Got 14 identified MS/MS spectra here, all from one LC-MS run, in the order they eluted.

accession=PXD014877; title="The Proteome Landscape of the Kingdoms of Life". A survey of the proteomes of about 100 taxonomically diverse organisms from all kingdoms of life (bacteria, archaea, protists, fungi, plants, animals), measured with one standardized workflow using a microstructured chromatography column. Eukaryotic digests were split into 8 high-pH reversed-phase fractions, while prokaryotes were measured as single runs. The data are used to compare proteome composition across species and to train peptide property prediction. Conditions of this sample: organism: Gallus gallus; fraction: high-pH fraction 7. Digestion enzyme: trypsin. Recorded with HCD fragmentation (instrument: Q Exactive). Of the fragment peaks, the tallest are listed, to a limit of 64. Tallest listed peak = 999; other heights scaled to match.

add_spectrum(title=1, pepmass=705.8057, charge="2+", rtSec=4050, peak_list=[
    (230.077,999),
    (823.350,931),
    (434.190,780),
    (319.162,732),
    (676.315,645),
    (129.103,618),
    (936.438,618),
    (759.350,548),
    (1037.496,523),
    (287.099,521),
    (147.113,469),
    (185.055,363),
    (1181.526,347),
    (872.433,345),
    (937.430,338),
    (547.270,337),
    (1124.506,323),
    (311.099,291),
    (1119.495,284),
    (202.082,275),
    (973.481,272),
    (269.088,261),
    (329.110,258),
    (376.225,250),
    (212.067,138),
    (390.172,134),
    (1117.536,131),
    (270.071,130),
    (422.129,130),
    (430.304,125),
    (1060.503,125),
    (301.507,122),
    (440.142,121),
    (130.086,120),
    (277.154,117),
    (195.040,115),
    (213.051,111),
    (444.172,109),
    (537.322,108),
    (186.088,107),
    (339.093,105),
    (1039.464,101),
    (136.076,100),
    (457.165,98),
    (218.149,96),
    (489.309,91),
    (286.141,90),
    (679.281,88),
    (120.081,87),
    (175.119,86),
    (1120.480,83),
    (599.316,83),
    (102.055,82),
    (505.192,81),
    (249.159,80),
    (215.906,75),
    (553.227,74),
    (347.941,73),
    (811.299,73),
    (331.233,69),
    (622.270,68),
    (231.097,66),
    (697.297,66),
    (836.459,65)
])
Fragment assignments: 147.11 y1 | 319.16 y3 | 434.19 y4 | 547.27 y5 | 676.32 y6 | 823.35 y7 | 936.44 y8 | 1037.50 y9 | 1124.51 y10 | 1181.53 y11 | 230.08 b2 | 287.10 b3 | 129.10 y1-H2O | 130.09 y1-NH3 | 759.35 y7-CH4SO | 872.43 y8-CH4SO | 973.48 y9-CH4SO | 1117.54 y11-CH4SO | 212.07 b2-H2O | 213.05 b2-NH3 | 269.09 b3-H2O | 270.07 b3-NH3 | 457.17 b5-H2O | 202.08 a2 | 697.30 precursor-NH3++ | 286.14 int IDG | 390.17 int LM(ox)E | 102.06 imm E
Likeliest peptide: DNGSTLM(ox)EIDGDK (0.99)
Chemical formula: C55H91N15O26S | Calculated mass: 1409.5980 Da | Precursor mass error: -0.8 ppm | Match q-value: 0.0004 | Protein match: Actin like 6A (ACTL6A, A0A8V0YYJ9) | Stretches of unproven order: D1-N2, G11-D12

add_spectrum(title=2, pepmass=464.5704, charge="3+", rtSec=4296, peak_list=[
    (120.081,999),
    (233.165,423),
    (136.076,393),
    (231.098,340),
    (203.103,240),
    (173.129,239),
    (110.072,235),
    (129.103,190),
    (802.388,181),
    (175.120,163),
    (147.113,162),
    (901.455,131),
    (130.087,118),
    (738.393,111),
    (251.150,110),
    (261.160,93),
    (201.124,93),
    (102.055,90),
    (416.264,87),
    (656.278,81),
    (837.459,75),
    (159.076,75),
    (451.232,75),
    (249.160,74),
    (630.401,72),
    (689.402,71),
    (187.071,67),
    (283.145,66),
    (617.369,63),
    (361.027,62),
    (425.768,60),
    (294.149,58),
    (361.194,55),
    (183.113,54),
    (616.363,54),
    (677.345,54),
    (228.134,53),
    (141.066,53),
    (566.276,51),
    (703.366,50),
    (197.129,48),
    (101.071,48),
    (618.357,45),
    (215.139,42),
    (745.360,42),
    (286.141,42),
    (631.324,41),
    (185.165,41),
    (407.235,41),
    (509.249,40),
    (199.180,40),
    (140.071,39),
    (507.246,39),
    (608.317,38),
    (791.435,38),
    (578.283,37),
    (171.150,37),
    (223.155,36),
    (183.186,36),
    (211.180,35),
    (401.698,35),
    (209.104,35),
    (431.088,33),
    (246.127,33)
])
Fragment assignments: 147.11 y1 | 294.15 y2 | 407.24 y3 | 631.32 y5 | 745.36 y6 | 802.39 y7 | 401.70 y7++ | 901.46 y8 | 451.23 y8++ | 566.28 y10++ | 261.16 b2 | 129.10 y1-H2O | 130.09 y1-NH3 | 738.39 y7-CH4SO | 837.46 y8-CH4SO | 507.25 y9-NH3++ | 233.17 a2 | 197.13 int LT-H2O | 203.10 int TE-CO | 215.14 int LT | 223.16 int HI-CO | 231.10 int TE | 251.15 int HI | 286.14 int EVG | 102.06 imm E | 110.07 imm H | 120.08 imm F
Likeliest peptide: FLTEVGNSHIM(ox)K (0.99)
Chemical formula: C61H98N16O19S | Calculated mass: 1390.6915 Da | Precursor mass error: -1.5 ppm | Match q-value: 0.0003 | Stretches of unproven order: F1-L2, T3-E4, S8-H9

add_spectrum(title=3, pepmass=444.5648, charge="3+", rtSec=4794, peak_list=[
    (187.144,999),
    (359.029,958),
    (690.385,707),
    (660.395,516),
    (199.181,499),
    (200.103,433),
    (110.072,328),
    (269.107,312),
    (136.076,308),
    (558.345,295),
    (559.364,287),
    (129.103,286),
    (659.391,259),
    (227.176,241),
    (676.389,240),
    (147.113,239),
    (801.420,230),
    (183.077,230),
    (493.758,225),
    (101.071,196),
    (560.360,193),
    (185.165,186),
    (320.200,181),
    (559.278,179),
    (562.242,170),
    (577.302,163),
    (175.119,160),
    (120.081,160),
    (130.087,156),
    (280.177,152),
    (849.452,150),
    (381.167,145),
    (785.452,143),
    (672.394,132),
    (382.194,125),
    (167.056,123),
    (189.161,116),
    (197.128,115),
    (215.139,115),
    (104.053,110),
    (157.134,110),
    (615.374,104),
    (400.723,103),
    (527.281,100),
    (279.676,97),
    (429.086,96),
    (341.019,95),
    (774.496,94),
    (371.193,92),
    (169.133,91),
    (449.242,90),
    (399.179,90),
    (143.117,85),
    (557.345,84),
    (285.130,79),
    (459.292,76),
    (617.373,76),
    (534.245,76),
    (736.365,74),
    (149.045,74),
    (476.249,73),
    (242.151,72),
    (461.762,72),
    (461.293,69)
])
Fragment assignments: 147.11 y1 | 476.25 y4 | 736.37 y6 | 849.45 y7 | 493.76 y8++ | 559.28 y9++ | 215.14 b2 | 129.10 y1-H2O | 130.09 y1-NH3 | 785.45 y7-CH4SO | 461.76 y8-CH4SO++ | 527.28 y9-CH4SO++ | 197.13 b2-H2O | 187.14 a2 | 382.19 int IMH | 104.05 imm M | 110.07 imm H
Likeliest peptide: TIMHLM(ox)INNTK (0.99)
Chemical formula: C56H98N16O17S2 | Calculated mass: 1330.6737 Da | Precursor mass error: -0.9 ppm | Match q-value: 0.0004 | Stretches of unproven order: T1-I2, M6-I7, N8-T10

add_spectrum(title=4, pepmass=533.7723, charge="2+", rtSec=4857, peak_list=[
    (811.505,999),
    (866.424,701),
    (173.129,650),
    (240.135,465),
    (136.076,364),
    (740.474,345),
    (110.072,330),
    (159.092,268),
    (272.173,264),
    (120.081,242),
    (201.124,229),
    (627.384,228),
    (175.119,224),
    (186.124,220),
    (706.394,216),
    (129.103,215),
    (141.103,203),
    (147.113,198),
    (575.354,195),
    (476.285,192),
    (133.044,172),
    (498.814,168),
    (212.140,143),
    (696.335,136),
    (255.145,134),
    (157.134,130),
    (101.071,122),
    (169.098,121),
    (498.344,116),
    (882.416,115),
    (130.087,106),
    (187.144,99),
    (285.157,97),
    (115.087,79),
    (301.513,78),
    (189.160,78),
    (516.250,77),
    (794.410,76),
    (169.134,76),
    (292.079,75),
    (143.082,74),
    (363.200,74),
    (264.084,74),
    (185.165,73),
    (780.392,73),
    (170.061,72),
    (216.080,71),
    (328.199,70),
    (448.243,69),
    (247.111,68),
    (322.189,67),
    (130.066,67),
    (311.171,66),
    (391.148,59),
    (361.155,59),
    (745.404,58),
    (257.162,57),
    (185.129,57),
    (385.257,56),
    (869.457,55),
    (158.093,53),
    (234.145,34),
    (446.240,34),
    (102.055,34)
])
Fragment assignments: 175.12 y1 | 363.20 y3 | 476.29 y4 | 575.35 y5 | 706.39 y6 | 866.42 y7 | 201.12 b2 | 361.16 b3 | 158.09 y1-NH3 | 173.13 a2 | 391.15 int VC(cam)M | 133.04 imm C(cam)
Likeliest peptide: TVC(cam)MVLTSR (0.99)
Chemical formula: C43H79N13O14S2 | Calculated mass: 1065.5311 Da | Precursor mass error: -1.0 ppm | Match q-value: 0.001 | Protein match: Katanin p80 WD40 repeat-containing subunit B1 (KATNB1, Q5ZIU8) | Stretches of unproven order: T1-V2, T7-S8
Likely also present: QKALELLPR/2 at m/z 534.33, with 257.16 b2 | 272.17 y2 | 328.20 b3 | 385.26 y3 | 498.34 y4 | 627.38 y5 | 740.47 y6 | 811.51 y7

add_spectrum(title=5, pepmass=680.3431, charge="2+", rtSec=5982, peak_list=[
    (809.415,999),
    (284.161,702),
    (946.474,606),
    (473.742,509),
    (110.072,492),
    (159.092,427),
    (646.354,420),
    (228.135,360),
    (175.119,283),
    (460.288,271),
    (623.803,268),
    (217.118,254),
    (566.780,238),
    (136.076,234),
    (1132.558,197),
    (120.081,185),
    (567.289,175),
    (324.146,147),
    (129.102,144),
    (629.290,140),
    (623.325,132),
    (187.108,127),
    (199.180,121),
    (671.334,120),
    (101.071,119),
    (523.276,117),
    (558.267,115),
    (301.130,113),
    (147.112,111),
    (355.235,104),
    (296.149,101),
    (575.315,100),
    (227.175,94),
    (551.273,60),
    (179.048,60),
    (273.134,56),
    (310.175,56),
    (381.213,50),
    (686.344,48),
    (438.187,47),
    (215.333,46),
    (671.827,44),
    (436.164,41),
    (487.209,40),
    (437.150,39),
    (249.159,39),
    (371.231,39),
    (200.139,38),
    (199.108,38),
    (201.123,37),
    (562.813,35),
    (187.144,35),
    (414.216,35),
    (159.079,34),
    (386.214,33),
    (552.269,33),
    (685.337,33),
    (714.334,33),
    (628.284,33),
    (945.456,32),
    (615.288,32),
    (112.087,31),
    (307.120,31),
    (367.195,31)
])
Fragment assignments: 175.12 y1 | 460.29 y4 | 575.32 y5 | 646.35 y6 | 809.42 y7 | 946.47 y8 | 473.74 y8++ | 1132.56 y9 | 566.78 y9++ | 623.80 y10++ | 228.14 b2 | 414.22 b3 | 551.27 b4 | 714.33 b5 | 558.27 y9-NH3++ | 615.29 y10-NH3++ | 200.14 a2 | 386.21 a3 | 523.28 a4 | 686.34 a5 | 671.33 precursor-H2O++ | 671.83 precursor-NH3++ | 273.13 int NW-CO | 296.15 int WH-CO | 301.13 int NW | 324.15 int WH | 438.19 int NWH | 487.21 int WHY | 110.07 imm H | 112.09 imm R-NH3 | 136.08 imm Y | 159.09 imm W
Likeliest peptide: INWHYADTLAR (0.99)
Chemical formula: C62H90N18O17 | Calculated mass: 1358.6731 Da | Precursor mass error: -1.1 ppm | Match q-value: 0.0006 | Protein match: Polyamine-transporting ATPase 13A3 (ATP13A3, A0A8V0YNW3) | Stretches of unproven order: T8-A10

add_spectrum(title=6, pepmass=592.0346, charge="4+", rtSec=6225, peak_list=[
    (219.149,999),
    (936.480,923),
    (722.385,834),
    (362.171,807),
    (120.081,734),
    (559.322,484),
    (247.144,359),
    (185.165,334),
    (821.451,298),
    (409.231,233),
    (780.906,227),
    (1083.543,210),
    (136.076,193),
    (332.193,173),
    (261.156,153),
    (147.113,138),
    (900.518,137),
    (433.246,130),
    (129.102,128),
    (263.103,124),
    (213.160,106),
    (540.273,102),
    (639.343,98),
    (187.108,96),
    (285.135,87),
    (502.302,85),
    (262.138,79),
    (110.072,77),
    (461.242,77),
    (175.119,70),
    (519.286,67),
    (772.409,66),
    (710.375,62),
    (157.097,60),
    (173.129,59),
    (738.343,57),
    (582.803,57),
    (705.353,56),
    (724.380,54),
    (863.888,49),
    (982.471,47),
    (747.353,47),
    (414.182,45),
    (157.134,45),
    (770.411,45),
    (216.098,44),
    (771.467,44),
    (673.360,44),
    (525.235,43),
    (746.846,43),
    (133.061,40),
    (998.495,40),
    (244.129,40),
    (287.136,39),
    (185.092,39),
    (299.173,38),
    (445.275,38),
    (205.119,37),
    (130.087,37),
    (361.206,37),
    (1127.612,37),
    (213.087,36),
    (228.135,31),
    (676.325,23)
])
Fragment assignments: 175.12 y1 | 409.23 y3 | 205.12 y3++ | 540.27 y4 | 639.34 y5 | 710.38 y6 | 185.09 b2 | 746.85 b14++ | 863.89 b16++ | 525.24 b6-H2O | 157.10 a2 | 110.07 imm H | 120.08 imm F | 136.08 imm Y | 747.35 b14++ iso1
Likeliest peptide: SPDATADIAHHQFTYAVMPHR (0.90)
Chemical formula: C104H153N31O31S | Calculated mass: 2364.1069 Da | Precursor mass error: +1.0 ppm | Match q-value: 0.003 | Protein match: Alpha-mannosidase 2C1 (MAN2C1, A0A8V0ZHZ5) | Stretches of unproven order: S1-P2, D3-T14, P19-H20
Likely also present: VFDVYGGIANK/2 at m/z 591.81, with 147.11 y1 | 247.14 b2 | 261.16 y2 | 332.19 y3 | 362.17 b3 | 445.28 y4 | 461.24 b4 | 502.30 y5 | 559.32 y6 | 722.39 y7 | 738.34 b7 | 821.45 y8 | 936.48 y9 | 1083.54 y10

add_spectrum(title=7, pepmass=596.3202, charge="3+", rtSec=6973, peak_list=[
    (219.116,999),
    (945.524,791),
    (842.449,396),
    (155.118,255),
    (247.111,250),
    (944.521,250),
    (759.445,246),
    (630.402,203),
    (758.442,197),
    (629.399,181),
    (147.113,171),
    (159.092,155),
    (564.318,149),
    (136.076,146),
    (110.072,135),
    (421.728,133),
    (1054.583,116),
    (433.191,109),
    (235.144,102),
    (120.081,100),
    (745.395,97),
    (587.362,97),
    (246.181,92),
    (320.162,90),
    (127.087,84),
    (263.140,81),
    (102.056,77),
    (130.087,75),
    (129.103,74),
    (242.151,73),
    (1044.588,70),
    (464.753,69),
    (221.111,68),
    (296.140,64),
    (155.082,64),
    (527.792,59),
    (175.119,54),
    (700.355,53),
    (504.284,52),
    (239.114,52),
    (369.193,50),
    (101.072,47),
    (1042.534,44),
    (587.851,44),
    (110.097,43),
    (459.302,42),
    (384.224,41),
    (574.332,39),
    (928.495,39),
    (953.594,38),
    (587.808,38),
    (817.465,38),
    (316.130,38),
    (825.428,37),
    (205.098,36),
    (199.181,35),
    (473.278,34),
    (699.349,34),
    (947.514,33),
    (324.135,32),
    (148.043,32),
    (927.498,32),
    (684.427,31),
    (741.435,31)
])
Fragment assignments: 175.12 y1 | 473.28 y4 | 574.33 y5 | 745.40 y7 | 842.45 y8 | 421.73 y8++ | 1042.53 y10 | 263.14 b2 | 320.16 b3 | 504.28 b5 | 825.43 y8-NH3 | 927.50 b9-H2O | 235.14 a2 | 101.07 imm Q | 102.06 imm E | 136.08 imm Y
Likeliest peptide: YVGALLQAEPGNTQGLR (0.99)
Chemical formula: C78H127N23O25 | Calculated mass: 1785.9373 Da | Precursor mass error: +0.8 ppm | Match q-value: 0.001 | Protein match: Fission, mitochondrial 1 (FIS1, A0A8V0XEA4) | Stretches of unproven order: Y1-V2, A4-L5, L6-Q7, A8-E9, G11-N12, Q14-L16

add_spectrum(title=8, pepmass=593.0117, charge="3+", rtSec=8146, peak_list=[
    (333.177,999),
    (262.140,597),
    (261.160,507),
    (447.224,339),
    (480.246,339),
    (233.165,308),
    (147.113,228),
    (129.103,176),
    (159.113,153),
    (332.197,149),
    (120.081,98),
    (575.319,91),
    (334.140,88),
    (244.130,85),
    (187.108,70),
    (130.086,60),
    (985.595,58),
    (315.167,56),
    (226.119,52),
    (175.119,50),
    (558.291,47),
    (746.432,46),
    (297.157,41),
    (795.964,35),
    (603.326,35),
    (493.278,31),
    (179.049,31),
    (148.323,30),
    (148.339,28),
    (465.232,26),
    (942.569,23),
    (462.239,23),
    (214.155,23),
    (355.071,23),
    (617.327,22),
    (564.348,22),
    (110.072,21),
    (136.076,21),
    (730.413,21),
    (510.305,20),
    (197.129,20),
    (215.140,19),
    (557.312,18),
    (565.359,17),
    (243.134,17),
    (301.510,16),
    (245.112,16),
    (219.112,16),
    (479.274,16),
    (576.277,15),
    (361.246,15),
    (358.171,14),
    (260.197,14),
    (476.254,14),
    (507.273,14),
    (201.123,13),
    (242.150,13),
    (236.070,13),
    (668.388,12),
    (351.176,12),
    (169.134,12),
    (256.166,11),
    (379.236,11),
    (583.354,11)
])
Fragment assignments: 147.11 y1 | 260.20 y2 | 361.25 y3 | 985.60 y9 | 668.39 y12++ | 746.43 y14++ | 795.96 y15++ | 187.11 b2 | 129.10 y1-H2O | 130.09 y1-NH3 | 493.28 b10-NH3++ | 159.11 a2 | 110.07 imm H
Likeliest peptide: SVVGVVNHPIDVTVTLK (0.90)
Chemical formula: C80H137N21O24 | Calculated mass: 1776.0145 Da | Precursor mass error: -0.7 ppm | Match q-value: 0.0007 | Protein match: Piezo type mechanosensitive ion channel component 1 (Er blood group) (PIEZO1, A0A8V0XUA2) | Stretches of unproven order: S1-V2, G4-V5, V6-H8, P9-V14

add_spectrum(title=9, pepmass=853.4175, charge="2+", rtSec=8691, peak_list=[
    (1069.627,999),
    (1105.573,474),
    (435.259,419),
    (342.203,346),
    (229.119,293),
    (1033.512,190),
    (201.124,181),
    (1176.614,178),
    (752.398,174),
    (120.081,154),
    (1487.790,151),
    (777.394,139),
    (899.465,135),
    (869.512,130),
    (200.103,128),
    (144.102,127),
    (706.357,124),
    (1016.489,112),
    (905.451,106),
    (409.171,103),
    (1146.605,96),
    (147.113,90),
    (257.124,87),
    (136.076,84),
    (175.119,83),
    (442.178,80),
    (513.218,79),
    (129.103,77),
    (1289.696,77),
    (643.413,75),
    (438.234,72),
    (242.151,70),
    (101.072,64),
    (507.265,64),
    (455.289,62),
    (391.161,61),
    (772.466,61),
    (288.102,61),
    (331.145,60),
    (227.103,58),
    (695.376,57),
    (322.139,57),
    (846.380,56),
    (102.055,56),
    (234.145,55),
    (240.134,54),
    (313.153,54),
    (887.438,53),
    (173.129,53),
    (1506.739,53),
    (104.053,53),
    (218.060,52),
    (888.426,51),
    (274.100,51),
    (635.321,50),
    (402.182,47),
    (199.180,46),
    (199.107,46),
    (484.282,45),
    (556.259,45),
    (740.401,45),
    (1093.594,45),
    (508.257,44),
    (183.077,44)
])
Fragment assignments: 147.11 y1 | 1105.57 y9 | 1176.61 y10 | 1289.70 y11 | 1506.74 y13 | 200.10 b2 | 257.12 b3 | 129.10 y1-H2O | 183.08 b2-NH3 | 513.22 b5-NH3 | 101.07 imm Q | 102.06 imm E | 120.08 imm F
Likeliest peptide: AQGC(cam)LAPELC(cam)FQAIK (0.90)
Chemical formula: C74H120N20O22S2 | Calculated mass: 1704.8327 Da | Precursor mass error: -7.2 ppm | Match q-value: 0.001 | Protein match: Peroxisomal bifunctional enzyme (EHHADH, A0A8V1A248) | Stretches of unproven order: A1-Q2, P7-I14

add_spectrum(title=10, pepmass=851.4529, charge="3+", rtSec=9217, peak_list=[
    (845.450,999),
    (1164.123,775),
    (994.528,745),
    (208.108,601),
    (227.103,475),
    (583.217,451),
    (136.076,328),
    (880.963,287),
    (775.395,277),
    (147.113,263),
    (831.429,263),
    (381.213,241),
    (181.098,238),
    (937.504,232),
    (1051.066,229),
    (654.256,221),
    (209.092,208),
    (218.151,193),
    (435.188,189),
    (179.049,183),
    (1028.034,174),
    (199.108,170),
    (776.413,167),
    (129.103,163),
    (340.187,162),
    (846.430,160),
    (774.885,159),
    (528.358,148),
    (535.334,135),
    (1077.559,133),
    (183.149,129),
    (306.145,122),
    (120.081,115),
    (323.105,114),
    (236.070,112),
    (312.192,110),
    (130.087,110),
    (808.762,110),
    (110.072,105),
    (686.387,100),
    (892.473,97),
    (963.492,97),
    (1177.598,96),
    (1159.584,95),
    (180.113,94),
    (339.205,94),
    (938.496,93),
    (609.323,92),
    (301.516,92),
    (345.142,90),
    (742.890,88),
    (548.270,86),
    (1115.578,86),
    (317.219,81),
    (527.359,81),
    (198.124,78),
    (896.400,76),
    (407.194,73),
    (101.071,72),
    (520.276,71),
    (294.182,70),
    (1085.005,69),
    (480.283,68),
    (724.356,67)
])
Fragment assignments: 147.11 y1 | 218.15 y2 | 381.21 y3 | 480.28 y4 | 609.32 y5 | 724.36 y6 | 896.40 y8 | 774.89 y14++ | 831.43 y15++ | 880.96 y16++ | 937.50 y17++ | 994.53 y18++ | 1051.07 y19++ | 1115.58 y20++ | 1164.12 y21++ | 776.41 y21+++ | 808.76 y22+++ | 129.10 y1-H2O | 130.09 y1-NH3 | 208.11 b2-H2O | 209.09 b2-NH3 | 306.15 b3-NH3 | 435.19 b4-NH3 | 548.27 b5-NH3 | 775.40 b7-NH3 | 1028.03 b19-H2O++ | 1077.56 b20-H2O++ | 1159.58 b21-NH3++ | 101.07 a1 | 198.12 a2 | 845.45 precursor-H2O+++ | 199.11 int PE-CO | 227.10 int PE | 340.19 int PEI | 136.08 imm Y
Likeliest peptide: QPPEINLVLRPQGLTGDDEVYAK (0.99)
Chemical formula: C113H182N30O37 | Calculated mass: 2551.3282 Da | Precursor mass error: +3.4 ppm | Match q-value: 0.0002 | Protein match: eIF-2-alpha kinase GCN2 (EIF2AK4, A0A8V0ZWC7) | Stretches of unproven order: R10-T15, G16-D17

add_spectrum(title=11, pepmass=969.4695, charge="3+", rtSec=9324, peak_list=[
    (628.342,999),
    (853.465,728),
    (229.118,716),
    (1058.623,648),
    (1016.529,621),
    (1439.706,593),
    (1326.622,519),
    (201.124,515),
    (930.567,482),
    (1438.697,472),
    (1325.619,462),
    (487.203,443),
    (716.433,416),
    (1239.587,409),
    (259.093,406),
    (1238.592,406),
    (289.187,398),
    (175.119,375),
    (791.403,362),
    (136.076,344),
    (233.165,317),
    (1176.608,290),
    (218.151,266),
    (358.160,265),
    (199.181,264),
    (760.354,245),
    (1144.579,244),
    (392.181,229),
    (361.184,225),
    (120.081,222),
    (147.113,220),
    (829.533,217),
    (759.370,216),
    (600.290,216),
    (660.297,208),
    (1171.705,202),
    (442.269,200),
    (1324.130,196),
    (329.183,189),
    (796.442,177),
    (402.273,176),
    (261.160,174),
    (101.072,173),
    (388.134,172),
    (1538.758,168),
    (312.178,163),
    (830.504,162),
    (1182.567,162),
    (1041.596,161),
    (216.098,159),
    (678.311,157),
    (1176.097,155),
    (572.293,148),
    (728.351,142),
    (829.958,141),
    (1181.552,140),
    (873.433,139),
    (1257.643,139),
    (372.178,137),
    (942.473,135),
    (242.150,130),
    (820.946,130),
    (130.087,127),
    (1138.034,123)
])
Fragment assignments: 175.12 y1 | 312.18 y2 | 796.44 y7 | 853.47 y8 | 1016.53 y9 | 1144.58 y10 | 1138.03 y20++ | 261.16 b2 | 1239.59 b22-H2O++ | 233.17 a2 | 329.18 int SLQ | 372.18 int EEL | 442.27 int LSLQ | 101.07 imm Q | 120.08 imm F | 136.08 imm Y
Likeliest peptide: LFEELYEDHGDTLSLQYGGSQLVHR (0.90)
Chemical formula: C129H192N34O43 | Calculated mass: 2905.3883 Da | Precursor mass error: -0.5 ppm | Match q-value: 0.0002 | Stretches of unproven order: L1-F2, E3-L5, Y6-L15, G19-V23

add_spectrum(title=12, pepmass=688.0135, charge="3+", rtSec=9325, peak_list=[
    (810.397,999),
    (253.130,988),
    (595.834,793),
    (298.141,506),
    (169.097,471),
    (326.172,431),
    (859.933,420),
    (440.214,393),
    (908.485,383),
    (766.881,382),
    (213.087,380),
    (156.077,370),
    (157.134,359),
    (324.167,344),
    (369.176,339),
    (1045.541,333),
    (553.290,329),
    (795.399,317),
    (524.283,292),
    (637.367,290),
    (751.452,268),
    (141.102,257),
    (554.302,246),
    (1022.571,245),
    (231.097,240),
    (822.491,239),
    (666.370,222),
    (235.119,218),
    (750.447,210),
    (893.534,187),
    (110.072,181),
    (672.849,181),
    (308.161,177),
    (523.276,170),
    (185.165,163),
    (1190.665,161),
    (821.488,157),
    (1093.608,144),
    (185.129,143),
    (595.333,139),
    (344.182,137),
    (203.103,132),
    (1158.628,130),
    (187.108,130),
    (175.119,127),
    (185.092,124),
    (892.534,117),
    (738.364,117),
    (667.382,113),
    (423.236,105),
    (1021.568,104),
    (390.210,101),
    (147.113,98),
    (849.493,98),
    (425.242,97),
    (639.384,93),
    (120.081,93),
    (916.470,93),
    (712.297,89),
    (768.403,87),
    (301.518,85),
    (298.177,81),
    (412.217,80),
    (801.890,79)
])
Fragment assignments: 175.12 y1 | 390.21 y3 | 795.40 y6 | 908.49 y7 | 1045.54 y8 | 523.28 y8++ | 1158.63 y9 | 672.85 y11++ | 738.36 y12++ | 766.88 y13++ | 810.40 y14++ | 859.93 y15++ | 916.47 y16++ | 231.10 b2 | 344.18 b3 | 801.89 y14-NH3++ | 213.09 b2-H2O | 326.17 b3-H2O | 425.24 b4-H2O | 203.10 a2 | 110.07 imm H
Likeliest peptide: ETIVSGMGELHLEIYSQR (0.99)
Chemical formula: C89H144N24O30S | Calculated mass: 2061.0201 Da | Precursor mass error: -0.7 ppm | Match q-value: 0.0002 | Protein match: Elongation factor G, mitochondrial (GFM1, F1P0J0) | Stretches of unproven order: E1-T2, G8-E9, E13-Y15, S16-Q17

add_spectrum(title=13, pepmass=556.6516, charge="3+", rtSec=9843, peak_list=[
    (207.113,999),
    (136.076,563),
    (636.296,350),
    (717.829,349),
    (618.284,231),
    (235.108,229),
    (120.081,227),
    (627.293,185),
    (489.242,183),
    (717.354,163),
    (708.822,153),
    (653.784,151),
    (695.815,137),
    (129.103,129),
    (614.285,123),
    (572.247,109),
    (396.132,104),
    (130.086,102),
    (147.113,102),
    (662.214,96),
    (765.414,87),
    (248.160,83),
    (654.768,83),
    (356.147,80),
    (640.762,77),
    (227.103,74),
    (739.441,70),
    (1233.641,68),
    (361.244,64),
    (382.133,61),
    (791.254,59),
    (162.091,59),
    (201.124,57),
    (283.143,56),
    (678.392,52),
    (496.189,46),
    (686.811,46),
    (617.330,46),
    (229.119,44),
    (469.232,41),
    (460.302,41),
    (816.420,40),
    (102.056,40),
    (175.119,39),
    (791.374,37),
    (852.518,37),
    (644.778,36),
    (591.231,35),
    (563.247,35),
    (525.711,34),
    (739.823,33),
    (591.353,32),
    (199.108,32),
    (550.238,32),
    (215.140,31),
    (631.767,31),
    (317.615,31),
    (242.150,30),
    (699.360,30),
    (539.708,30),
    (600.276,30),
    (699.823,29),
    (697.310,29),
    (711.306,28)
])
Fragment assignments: 175.12 y1 | 489.24 y5 | 618.28 y6 | 717.35 y7 | 816.42 y8 | 242.15 b2 | 739.44 b7 | 852.52 b8 | 600.28 y6-H2O | 102.06 imm E
Likeliest peptide: LQEVLVGLVVEGEAGR (0.90)
Chemical formula: C73H126N20O24 | Calculated mass: 1666.9254 Da | Precursor mass error: +4.5 ppm | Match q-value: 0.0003 | Protein match: AHA1, activator of heat shock 90kDa 2 (AHSA2, E1BSW0) | Stretches of unproven order: L1-Q2, E3-G7, G12-G15

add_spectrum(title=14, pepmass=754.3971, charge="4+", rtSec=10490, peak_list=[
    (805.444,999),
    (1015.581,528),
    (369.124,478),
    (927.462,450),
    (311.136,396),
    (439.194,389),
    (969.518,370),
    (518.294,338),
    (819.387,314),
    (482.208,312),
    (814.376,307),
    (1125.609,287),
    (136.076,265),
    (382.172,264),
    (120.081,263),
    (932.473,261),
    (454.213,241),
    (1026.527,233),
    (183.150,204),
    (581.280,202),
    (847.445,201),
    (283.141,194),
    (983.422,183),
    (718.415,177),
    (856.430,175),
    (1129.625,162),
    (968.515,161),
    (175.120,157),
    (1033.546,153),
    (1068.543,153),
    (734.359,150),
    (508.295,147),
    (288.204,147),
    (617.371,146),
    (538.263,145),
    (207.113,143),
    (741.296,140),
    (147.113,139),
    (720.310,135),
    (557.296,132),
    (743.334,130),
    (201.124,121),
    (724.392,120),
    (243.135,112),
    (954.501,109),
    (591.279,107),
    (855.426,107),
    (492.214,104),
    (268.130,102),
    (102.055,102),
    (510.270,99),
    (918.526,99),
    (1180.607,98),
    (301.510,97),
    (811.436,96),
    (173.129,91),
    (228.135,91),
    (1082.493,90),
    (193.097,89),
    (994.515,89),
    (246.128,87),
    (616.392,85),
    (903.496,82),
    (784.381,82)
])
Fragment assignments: 175.12 y1 | 288.20 y2 | 518.29 y4 | 718.42 y6 | 805.44 y7 | 918.53 y8 | 1015.58 y9 | 508.30 y9++ | 1129.63 y10 | 591.28 b6 | 819.39 b8 | 932.47 b9 | 1033.55 y20-NH3++ | 207.11 a2 | 102.06 imm E | 136.08 imm Y
Likeliest peptide: AYGDALEVIPSTLAENAGLNPISTVTELR (0.90)
Chemical formula: C132H216N34O46 | Calculated mass: 3013.5608 Da | Precursor mass error: -0.5 ppm | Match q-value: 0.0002 | Stretches of unproven order: A1-L6, E7-V8, P10-L19, T24-V25, T26-E27